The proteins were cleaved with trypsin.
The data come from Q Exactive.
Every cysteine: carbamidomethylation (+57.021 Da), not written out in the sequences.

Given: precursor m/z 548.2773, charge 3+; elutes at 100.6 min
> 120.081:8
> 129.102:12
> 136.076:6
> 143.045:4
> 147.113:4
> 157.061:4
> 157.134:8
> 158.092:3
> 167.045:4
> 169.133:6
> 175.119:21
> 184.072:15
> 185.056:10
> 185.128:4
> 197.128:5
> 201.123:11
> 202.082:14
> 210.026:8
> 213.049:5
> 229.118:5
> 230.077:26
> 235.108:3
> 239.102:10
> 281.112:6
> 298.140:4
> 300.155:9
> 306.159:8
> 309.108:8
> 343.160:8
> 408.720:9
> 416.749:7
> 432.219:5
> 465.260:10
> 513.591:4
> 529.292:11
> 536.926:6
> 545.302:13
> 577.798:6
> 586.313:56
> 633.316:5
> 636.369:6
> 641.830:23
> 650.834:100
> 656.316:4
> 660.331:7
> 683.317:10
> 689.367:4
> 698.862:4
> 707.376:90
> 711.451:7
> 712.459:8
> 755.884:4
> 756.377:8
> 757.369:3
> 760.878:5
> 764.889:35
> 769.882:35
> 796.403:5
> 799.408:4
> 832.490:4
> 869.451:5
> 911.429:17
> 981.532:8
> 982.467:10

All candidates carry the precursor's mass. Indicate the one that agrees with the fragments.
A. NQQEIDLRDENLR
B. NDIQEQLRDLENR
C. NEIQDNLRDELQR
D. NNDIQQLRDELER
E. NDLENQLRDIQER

E, peptide NDLENQLRDIQER. b and y ions matched: 2 for A, 6 for B, 6 for C, 2 for D and 13 for E.

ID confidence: confident, 99%
Peak labels:
y10++	650.834
y11++	707.376
y9++	586.313
y12++	764.889
b2	230.077
y10-H2O++	641.830
y1	175.119
a2	202.082
y4	545.302
y8++	529.292
internal-DL-CO	201.123
y7++	465.260
y6++	408.720
b3	343.160
y12-NH3++	756.377
y5	660.331
y9-NH3++	577.798
b2-NH3	213.049
y3	432.219
internal-DL	229.118
y12-H2O++	755.884
y6-NH3	799.408
y11-NH3++	698.862
y1-NH3	158.092